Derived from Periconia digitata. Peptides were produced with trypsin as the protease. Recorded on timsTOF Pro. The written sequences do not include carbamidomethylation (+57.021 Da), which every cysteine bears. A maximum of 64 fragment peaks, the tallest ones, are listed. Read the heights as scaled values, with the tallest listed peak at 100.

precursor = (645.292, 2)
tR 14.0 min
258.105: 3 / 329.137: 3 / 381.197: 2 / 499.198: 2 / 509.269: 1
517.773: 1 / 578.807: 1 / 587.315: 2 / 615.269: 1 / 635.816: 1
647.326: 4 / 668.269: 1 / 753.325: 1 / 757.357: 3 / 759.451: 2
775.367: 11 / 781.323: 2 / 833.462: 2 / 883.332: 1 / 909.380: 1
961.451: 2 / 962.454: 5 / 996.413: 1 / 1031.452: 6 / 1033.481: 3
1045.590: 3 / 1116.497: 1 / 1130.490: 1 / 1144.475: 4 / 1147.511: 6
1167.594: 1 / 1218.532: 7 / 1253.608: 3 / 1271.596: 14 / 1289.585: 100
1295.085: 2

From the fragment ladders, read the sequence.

The precursor sits at m/z 645.292 with charge 2+, so the neutral mass is 1288.569 Da.

For the y series, read from the C-terminus and start from water plus a proton (19.018):
y(n) 509.269: +490.251 = a gap of unknown composition
y(n) 775.367: +266.098 = a gap that may be E + H (this step gives no order)
y(n) 961.451: +186.084 = W
y(n) 1147.511: +186.060 = a gap that may be W, or A + D, or E + G (this step gives no order)
Gap between the last y ion and the whole peptide (MH+): 142.07 = a mass that would fit A + A

We read the b series from the N-terminus, starting from a proton (1.007):
b(n) 258.105: +257.098 = a gap that may be A + W, or C(+57.02) + P, or E + Q (this step gives no order)
b(n) 781.323: +523.218 = a gap of unknown composition
b(n) 909.380: +128.057 = Q
b(n) 996.413: +87.033 = S
Delta mass, final b ion to full peptide (MH+ minus water): 275.15 = a gap that may be F + K (this step gives no order)

Joining the ladders at b 258.105 and y 1147.511: 115.03 = D
Joining the ladders at b 258.105 and y 961.451: 71.03 = A

Putting the steps together: [142.07 Da]DAW[266.098 Da]QS[275.15 Da]. This is not a full sequence.

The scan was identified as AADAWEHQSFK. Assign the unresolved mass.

142.07: AA, 142.074 by calculation
266.098: EH, 266.102 by calculation
275.15: FK, 275.163 by calculation
Its calculated mass is 1288.584 Da, and the precursor gives 1288.569.

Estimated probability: 99%
Peak labels:
509.269	y4
775.367	y6
961.451	y7
1147.511	y9
258.105	b3
781.323	b7
909.380	b8
996.413	b9
757.357	y6-18
1130.490	y9-17
753.325	a7
1289.585	precursor